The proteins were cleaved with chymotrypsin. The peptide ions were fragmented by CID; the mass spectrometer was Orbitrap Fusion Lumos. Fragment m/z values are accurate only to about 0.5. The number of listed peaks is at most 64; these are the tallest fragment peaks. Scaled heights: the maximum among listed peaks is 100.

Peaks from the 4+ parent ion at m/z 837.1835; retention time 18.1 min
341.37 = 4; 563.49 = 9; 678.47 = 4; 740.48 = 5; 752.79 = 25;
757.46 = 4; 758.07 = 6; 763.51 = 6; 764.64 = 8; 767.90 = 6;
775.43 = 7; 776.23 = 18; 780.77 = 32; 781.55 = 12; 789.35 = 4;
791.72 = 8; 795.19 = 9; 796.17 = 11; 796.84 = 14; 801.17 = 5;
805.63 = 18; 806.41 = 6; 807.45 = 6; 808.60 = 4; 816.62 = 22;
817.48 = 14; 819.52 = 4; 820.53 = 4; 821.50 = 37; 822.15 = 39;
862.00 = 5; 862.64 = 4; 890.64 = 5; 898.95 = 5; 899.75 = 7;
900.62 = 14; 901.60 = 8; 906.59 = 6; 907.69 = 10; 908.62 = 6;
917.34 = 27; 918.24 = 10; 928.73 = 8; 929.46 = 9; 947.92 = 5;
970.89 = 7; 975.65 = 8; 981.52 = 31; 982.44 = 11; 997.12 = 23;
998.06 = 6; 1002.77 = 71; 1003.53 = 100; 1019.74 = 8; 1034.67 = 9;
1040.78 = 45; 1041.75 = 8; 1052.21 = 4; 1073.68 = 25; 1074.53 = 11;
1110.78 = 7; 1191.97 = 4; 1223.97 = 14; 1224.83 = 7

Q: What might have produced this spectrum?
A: KVLPGMHHPIQM(+15.99)KPADSEKNNAVEDRKLF (prob. 95%)

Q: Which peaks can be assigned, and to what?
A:
  563.49 y4
  678.47 y5
  807.45 y6
  906.59 y7
  917.34 y16^2+
  1223.97 y21^2+
  907.69 y23^3+
  1002.77 y26^3+
  341.37 b3
  763.51 b7
  900.62 b8
  1110.78 b10
  757.46 b13^2+
  752.79 b20^3+
  928.73 b25^3+
  1073.68 y9-H2O or y28^3+
  901.60 b8 isotope